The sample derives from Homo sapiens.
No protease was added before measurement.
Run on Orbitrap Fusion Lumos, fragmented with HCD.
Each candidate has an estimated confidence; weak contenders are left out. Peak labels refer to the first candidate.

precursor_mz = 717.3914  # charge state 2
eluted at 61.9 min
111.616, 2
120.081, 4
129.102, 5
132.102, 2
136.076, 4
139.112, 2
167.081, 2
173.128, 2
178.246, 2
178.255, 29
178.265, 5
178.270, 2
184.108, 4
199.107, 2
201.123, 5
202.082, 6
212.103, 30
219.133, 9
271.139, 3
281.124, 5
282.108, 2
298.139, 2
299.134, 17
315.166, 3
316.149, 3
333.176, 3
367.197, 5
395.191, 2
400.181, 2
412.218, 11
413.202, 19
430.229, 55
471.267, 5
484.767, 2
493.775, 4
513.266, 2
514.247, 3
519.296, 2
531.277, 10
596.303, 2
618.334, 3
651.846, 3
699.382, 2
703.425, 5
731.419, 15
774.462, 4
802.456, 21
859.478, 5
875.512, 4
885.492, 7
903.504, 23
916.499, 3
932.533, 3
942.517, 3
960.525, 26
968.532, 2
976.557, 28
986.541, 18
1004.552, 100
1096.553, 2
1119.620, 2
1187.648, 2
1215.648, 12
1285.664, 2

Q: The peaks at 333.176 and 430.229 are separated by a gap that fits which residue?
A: They sit 97.053 apart, and that matches proline (P) (residue mass 97.053).

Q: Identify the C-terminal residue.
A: Leucine or isoleucine, i.e. L/I.

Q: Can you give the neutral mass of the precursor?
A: By the relation M = (m/z − 1.00728) × 2, M is 1432.768 Da.

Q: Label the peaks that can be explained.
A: 120.081: immonium F | 132.102: y(1)+ | 184.108: int. PN-CO | 199.107: int. TP | 201.123: y(2)-H2O+ | 202.082: b(2)+ | 212.103: int. PN | 219.133: y(2)+ | 281.124: int. PNS-H2O | 298.139: b(3)-NH3+ | 299.134: int. PNS | 315.166: b(3)+ | 316.149: y(3)-NH3+ | 333.176: y(3)+ | 400.181: int. TPNS | 412.218: y(4)-H2O+ | 413.202: y(4)-NH3+ | 430.229: y(4)+ | 471.267: b(4)+ | 493.775: b(9)-H2O++ | 513.266: y(5)-H2O+ | 514.247: y(5)-NH3+ | 531.277: y(5)+ | 618.334: b(5)+ | 651.846: b(12)++ | 703.425: a(6)+ | 731.419: b(6)+ | 774.462: a(7)+ | 802.456: b(7)+ | 875.512: a(8)+ | 885.492: b(8)-H2O+ | 903.504: b(8)+ | 976.557: a(9)+ | 986.541: b(9)-H2O+ | 1004.552: b(9)+ | 1119.620: y(10)+ | 1187.648: a(11)+ | 1215.648: b(11)+ | 1285.664: b(12)-NH3+

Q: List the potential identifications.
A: SNLRFLATTPNSL
Posterior probability: 0.99
Alternative assignments: none in contention

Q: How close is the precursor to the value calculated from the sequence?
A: A theoretical m/z of 717.3910 puts the error at +0.6 ppm.

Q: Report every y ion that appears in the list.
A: y1, y2, y3, y4, y5 and y10.